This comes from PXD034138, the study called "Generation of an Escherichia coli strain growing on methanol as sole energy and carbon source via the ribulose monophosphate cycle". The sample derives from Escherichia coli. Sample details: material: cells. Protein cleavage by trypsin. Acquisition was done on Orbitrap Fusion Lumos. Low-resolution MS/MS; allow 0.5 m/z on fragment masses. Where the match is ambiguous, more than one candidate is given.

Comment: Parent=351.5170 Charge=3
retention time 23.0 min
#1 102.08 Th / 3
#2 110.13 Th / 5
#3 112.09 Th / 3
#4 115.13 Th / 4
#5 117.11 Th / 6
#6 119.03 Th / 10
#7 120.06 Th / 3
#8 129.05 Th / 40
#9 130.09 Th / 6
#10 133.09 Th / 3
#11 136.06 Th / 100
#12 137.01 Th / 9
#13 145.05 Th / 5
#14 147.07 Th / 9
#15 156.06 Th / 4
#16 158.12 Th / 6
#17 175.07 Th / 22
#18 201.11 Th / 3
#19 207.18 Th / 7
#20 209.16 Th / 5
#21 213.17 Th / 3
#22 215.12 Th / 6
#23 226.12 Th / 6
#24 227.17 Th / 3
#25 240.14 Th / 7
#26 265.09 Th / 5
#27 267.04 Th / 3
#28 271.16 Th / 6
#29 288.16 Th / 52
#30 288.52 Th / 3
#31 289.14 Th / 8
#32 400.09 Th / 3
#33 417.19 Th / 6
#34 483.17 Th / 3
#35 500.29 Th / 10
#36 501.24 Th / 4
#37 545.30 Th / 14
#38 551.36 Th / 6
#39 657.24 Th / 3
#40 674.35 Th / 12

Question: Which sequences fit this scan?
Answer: SGAYEKELR (firm)

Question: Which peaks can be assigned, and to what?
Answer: 117.11 = a2+, 136.06 = imm(Y), 145.05 = b2+, 175.07 = y1+, 271.16 = y2-NH3+, 288.16 = y2+, 417.19 = y3+, 483.17 = y8++, 545.30 = y4+, 674.35 = y5+

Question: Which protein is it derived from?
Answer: UPF0145 protein YbjQ (ybjQ, P0A8C3), residues 47 to 55.

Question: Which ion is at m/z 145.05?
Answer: The peak at m/z 145.05 is b2+: the first 2 residues (SG), charge 1+.

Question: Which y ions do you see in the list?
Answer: y1, y2, y3, y4, y5 and y8.

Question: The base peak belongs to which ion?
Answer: Ion imm(Y) is the peak at m/z 136.06: the immonium ion of tyrosine.